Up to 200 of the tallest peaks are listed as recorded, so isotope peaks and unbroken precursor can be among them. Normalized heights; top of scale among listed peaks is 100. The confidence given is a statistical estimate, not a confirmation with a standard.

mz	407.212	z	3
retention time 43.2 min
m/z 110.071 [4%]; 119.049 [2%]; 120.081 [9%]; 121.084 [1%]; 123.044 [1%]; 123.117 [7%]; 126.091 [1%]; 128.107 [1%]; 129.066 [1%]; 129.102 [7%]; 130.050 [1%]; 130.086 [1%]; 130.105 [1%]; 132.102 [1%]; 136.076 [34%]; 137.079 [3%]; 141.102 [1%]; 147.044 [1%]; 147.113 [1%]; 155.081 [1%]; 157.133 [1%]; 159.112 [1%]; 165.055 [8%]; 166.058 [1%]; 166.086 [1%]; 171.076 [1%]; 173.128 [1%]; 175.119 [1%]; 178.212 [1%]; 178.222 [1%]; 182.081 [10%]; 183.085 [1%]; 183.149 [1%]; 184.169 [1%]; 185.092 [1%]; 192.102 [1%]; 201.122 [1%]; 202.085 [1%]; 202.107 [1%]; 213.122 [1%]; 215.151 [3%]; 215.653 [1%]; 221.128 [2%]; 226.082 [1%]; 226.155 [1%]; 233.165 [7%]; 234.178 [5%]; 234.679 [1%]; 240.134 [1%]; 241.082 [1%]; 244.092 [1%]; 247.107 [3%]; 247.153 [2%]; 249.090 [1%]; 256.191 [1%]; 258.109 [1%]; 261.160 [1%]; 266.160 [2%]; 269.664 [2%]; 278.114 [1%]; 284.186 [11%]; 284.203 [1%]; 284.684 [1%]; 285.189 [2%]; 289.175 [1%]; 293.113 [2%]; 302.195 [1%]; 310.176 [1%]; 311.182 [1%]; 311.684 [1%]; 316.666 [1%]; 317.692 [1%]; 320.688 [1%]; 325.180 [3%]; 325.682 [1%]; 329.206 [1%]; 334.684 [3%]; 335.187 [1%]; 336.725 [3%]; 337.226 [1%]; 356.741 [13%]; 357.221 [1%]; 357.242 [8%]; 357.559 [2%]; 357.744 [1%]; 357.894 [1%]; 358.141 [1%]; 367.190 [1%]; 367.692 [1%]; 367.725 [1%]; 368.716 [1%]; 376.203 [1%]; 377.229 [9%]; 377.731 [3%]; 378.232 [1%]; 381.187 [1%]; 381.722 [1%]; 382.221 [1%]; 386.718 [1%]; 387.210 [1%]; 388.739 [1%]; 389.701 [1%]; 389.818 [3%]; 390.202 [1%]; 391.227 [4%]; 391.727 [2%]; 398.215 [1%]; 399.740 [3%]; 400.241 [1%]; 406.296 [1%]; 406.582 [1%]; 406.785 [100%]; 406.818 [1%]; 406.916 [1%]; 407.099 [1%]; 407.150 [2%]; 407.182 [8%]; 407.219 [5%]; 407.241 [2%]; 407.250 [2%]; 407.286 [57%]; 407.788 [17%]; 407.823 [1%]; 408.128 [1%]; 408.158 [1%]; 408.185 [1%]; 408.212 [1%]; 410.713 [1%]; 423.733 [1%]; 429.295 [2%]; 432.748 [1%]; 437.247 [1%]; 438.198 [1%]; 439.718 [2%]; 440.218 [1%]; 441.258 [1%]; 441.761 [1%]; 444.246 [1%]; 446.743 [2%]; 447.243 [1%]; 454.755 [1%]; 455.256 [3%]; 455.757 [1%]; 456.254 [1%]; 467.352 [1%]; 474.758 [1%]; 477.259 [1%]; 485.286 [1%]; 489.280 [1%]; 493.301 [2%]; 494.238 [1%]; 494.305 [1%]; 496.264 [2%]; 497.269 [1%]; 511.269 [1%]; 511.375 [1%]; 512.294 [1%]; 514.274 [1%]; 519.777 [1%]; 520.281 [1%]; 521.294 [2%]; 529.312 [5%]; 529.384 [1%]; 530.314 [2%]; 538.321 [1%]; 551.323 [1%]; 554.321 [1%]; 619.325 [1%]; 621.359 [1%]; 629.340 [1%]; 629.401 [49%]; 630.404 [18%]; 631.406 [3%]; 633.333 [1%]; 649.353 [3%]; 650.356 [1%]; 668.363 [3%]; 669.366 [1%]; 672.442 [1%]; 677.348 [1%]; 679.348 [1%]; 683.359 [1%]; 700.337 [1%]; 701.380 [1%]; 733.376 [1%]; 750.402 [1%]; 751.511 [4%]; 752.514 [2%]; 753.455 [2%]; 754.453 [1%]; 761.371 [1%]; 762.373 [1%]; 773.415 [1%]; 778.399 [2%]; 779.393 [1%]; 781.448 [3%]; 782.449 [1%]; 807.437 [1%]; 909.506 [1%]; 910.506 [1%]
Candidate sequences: {"FLHRNIQEY": "near certain"}
Mods: none; Chemical formula: C56H82N16O15; Theoretical neutral mass: 1218.6146 Da; Share of listed intensity explained: 19%; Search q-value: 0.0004; Organism: Homo sapiens; Order not fixed by the main ion series: F1-L2
Peak labels: 110.07 H immonium | 120.08 F immonium | 121.08 F immonium iso1 | 136.08 Y immonium | 137.08 Y immonium iso1 | 182.08 y1 | 183.09 y1 iso1 | 233.17 a2 | 261.16 b2 | 293.11 y2-H2O | 334.68 b5^2 | 335.19 b5^2 iso1 | 391.23 b6^2 | 391.73 b6^2 iso1 | 398.22 b3 | 407.25 int LHR | 408.21 int HRN | 446.74 b7-NH3^2 | 447.24 b7-NH3^2 iso1 | 455.26 b7^2 | 455.76 b7^2 iso1 | 456.25 b7^2 iso2 | 511.27 b8-NH3^2 | 512.29 int RNIQ | 519.78 b8^2 | 520.28 b8^2 iso1 | 521.29 int LHRN | 554.32 b4 | 668.36 b5 | 669.37 b5 iso1 | 753.46 a6 | 754.45 a6 iso1 | 781.45 b6 | 782.45 b6 iso1 | 909.51 b7 | 910.51 b7 iso1

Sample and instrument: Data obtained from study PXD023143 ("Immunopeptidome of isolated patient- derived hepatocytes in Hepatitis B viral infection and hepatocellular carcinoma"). The specimen is from Homo sapiens. Conditions of this sample: extract: HLA-I bound peptides (immunoprecipitation). Take into account that no protease digestion was applied to these peptides. The peptide ions were fragmented by HCD; the mass spectrometer was Orbitrap Fusion Lumos.